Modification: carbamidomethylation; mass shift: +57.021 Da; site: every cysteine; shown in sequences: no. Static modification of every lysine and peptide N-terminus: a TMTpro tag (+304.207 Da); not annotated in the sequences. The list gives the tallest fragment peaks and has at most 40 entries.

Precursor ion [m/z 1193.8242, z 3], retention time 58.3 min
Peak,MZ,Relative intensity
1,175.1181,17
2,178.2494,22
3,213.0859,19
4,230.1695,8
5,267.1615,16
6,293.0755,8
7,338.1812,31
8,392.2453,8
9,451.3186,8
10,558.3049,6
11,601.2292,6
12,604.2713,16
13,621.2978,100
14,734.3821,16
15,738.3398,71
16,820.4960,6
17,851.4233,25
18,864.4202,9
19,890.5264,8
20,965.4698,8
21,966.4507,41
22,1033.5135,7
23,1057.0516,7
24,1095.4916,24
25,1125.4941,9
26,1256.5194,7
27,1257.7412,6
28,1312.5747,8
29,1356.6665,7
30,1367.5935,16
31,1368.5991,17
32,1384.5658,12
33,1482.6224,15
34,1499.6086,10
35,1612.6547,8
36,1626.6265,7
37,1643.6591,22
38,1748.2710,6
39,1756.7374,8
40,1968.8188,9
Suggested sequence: none found

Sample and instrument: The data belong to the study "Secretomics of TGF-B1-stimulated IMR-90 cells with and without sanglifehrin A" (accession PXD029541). Organism: Homo sapiens. The protease used was trypsin.